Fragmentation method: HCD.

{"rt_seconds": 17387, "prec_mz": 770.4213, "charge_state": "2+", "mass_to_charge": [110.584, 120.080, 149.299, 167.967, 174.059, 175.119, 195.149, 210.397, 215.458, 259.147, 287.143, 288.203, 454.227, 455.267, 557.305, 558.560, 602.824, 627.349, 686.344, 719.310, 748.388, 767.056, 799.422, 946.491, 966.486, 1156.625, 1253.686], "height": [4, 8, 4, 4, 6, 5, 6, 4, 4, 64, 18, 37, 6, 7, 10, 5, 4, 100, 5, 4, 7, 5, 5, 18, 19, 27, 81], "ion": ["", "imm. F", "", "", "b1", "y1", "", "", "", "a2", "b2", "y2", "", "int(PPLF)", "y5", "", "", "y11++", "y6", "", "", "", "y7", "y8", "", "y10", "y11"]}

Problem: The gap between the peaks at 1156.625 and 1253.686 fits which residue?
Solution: A gap of 97.061 fits proline (P), residue mass 97.053.

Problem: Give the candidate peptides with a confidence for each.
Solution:
1) [+42.0106]-MLPPLFLEPGDLR, near certain

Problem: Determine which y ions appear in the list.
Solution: y1, y2, y5, y6, y7, y8, y10 and y11.

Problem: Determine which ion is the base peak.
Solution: m/z 627.349 is y11++: the last 11 residues (PPLFLEPGDLR), charge 2+.

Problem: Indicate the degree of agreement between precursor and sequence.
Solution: The m/z should be 770.4156 in theory, so the error is +7.4 ppm.

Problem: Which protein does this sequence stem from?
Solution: Cytochrome c oxidase subunit 2 (MT-CO2, P00403), residues 122 to 134.